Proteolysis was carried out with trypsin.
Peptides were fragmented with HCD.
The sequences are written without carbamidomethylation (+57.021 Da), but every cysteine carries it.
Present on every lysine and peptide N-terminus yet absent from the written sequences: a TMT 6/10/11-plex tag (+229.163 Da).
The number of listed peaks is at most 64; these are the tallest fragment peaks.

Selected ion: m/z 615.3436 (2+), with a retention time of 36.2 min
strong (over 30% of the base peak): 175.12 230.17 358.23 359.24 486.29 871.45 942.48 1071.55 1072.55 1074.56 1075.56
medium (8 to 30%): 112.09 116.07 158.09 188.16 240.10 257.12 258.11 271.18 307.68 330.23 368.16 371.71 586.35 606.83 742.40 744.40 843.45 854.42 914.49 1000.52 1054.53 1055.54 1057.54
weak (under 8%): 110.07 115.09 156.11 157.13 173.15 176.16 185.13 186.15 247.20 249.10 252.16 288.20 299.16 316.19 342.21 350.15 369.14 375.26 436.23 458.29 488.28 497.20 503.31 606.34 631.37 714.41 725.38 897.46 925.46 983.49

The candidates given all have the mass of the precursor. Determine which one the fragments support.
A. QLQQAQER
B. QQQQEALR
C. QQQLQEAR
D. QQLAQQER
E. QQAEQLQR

The answer is B.

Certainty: 0.99
Marked peaks: 175.12 [y1] | 230.17 [tag ion] | 871.45 [b5] | 942.48 [b6] | 358.23 [b1] | 359.24 [y3] | 486.29 [b2] | 742.40 [b4] | 158.09 [y1-NH3] | 330.23 [a1] | 606.83 [precursor-NH3^2] | 271.18 [y2-NH3] | 843.45 [a5] | 240.10 [QE-H2O internal] | 744.40 [y6] | 112.09 [immonium R-NH3] | 854.42 [b5-NH3] | 257.12 [QQ internal] | 586.35 [a3] | 258.11 [QE internal] | 914.49 [a6] | 157.13 [AL-CO internal] | 714.41 [a4] | 288.20 [y2] | 458.29 [a2] | 488.28 [y4] | 342.21 [y3-NH3] | 925.46 [b6-NH3] | 185.13 [AL internal] | 725.38 [b4-NH3] | 606.34 [precursor-H2O^2]